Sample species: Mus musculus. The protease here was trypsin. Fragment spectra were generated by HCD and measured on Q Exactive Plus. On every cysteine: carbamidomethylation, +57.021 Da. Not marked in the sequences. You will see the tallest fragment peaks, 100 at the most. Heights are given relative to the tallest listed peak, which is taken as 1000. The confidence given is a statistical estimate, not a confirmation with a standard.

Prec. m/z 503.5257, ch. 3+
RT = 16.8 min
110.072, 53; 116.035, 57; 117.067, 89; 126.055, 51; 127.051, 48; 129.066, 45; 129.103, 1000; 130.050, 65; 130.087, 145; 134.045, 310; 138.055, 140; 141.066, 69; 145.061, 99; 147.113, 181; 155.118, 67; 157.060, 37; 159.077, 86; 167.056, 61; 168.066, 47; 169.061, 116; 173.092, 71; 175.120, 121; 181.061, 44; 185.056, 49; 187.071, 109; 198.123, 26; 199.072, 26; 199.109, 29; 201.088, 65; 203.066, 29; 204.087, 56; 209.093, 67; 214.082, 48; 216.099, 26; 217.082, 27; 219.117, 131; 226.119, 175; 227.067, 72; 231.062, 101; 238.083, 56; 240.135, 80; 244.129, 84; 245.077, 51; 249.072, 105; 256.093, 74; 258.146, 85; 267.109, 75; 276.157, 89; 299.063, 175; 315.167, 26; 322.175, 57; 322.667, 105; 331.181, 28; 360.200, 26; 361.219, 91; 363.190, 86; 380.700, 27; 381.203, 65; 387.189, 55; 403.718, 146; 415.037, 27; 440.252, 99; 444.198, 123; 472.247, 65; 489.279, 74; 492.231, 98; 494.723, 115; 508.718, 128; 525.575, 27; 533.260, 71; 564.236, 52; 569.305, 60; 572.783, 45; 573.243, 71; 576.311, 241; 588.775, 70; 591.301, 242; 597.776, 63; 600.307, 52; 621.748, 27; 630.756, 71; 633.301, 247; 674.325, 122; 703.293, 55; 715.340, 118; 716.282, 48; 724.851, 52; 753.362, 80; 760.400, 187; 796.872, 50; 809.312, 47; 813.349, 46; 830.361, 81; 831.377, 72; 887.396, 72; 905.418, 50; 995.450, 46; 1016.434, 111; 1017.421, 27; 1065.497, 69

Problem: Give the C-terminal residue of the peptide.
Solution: D (aspartate).

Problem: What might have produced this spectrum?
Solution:
1. KRDAEDDGEEDDD [very strong, 99%]

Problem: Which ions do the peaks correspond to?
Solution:
mz,ion
134.045,y1
249.072,y2
600.307,b5
715.340,b6
830.361,b7
887.396,b8
444.198,b8(2+)
1016.434,b9
508.718,b9(2+)
573.243,b10(2+)
630.756,b11(2+)
116.035,y1-H2O
231.062,y2-H2O
813.349,b7-NH3
564.236,b10-H2O(2+)
621.748,b11-H2O(2+)

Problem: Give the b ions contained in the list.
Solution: b5, b6, b7, b8, b9, b10 and b11.

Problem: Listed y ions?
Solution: y1 and y2.